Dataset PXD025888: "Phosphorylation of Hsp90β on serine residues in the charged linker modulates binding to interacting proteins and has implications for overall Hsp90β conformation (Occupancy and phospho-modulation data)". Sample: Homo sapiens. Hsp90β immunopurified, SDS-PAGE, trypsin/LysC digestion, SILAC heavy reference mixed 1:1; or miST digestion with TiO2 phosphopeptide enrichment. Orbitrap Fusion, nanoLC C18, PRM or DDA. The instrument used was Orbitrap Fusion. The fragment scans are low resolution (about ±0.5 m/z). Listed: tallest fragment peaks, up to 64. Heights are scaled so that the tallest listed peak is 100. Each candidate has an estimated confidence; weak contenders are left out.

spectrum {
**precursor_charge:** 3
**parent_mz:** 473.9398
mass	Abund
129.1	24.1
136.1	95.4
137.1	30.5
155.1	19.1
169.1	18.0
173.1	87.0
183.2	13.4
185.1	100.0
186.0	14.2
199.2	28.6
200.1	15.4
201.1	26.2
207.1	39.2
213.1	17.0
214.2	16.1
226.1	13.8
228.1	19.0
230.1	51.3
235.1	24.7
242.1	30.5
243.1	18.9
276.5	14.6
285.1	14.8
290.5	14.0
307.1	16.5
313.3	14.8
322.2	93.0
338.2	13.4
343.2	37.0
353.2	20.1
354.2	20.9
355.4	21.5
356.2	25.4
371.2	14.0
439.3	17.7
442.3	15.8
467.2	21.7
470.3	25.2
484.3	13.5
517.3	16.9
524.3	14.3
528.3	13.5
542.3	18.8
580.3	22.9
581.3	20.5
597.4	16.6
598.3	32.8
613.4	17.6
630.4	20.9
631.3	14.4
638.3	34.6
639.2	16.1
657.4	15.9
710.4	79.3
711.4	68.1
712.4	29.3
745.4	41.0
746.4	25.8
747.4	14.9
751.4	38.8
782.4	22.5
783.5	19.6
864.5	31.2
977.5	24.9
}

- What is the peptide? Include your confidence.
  {"GALQNIIPASTGAAK(+8)": "firm, 99%"}

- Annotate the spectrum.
  155.1 = y1 | 226.1 = y2 | 354.2 = y4 | 542.3 = y6 | 613.4 = y7 | 307.1 = y7(2+) | 129.1 = b2 | 242.1 = b3 | 484.3 = b5 | 597.4 = b6 | 598.3 = b13(2+) | 524.3 = y6-H2O | 353.2 = b4-NH3 | 467.2 = b5-NH3 | 580.3 = b6-NH3 | 356.2 = y8(2+) or b7(2+) | 710.4 = y8 or b7